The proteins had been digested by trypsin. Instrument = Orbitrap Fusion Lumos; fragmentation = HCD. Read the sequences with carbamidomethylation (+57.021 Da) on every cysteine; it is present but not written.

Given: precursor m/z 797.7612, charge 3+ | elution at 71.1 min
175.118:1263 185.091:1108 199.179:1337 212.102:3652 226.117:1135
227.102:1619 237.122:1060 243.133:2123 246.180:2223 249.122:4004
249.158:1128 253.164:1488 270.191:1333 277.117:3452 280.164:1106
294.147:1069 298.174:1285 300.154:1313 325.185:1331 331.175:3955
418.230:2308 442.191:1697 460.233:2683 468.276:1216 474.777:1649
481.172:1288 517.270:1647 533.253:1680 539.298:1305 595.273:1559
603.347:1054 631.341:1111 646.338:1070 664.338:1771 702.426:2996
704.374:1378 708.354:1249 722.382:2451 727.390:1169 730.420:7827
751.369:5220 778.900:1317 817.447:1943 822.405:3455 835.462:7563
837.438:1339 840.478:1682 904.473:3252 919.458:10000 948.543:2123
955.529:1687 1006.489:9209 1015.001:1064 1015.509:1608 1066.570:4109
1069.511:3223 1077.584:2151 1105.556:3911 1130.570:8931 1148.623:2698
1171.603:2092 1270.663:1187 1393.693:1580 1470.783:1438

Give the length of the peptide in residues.
Residue count: 22.

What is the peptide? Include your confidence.
EHLALSALLEALPEPVLSVDM(ox)K, high, 98%

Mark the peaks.
- y10, 1130.570
- b8, 835.462
- y10-CH4SO, 1066.570
- y2-NH3, 277.117
- y8, 904.473
- b11, 1148.623
- b7, 722.382
- b8^2, 418.230
- b10, 1077.584
- b9, 948.543
- b8-H2O, 817.447
- y8-CH4SO, 840.478
- b9^2, 474.777
- y9^2, 517.270
- y9-H2O, 1015.509
- y5, 595.273
- b7-H2O, 704.374
- b10^2, 539.298
- y6, 708.354
- b4^2, 226.117
- y2, 294.147

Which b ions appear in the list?
b4, b7, b8, b9, b10 and b11.